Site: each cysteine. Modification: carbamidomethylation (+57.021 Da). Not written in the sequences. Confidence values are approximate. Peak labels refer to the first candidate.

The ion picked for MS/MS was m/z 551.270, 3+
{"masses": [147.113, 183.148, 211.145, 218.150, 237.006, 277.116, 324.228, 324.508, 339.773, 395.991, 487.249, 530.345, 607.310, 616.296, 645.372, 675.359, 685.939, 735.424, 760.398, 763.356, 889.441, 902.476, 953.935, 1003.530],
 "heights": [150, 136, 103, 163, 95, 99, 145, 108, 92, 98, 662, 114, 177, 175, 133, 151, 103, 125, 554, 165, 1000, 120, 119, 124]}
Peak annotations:
ion	m/z
y(1)	147.113
y(2)	218.150
y(5)	487.249
y(6)	616.296
y(7)	763.356
b(4)	530.345
b(5)	645.372
b(6)	760.398
b(7)	889.441
int. EF	277.116
ID: RFLIDDEFEGPN[Deamidated]AK [good]
PTMs: deamidation on N12; Elemental formula: C74H110N18O25; Theoretical neutral mass: 1650.7890 Da; Intensity explained: 65%; Backbone bonds with an ion: 8 of 13; Neutral mass: 1650.788 Da; Order not shown by the fragments: R1-I4, G10-N12

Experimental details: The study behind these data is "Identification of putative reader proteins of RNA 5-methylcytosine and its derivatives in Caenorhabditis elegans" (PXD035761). Sample from Caenorhabditis elegans. RNA pulldown study to find proteins that read 5-methylcytosine (m5C) and its oxidised derivatives (hm5C, hm5Cm, f5C) in C. elegans. Biotinylated RNA baits carrying modified cytosines in single-strand, double-strand and loop contexts were incubated with whole-worm lysates from gravid adults, with beads-only and unmodified-C baits as controls, in biological triplicate. Recorded for this sample: material: whole worm lysate, RNA bait pulldown; time: gravid adult; medium: NGM plates with E. coli HB101. The enzyme used for digestion was trypsin. Instrument | Q Exactive. Peaks come from MaxQuant's processed lists, in which most multiply charged fragments are given as 1+.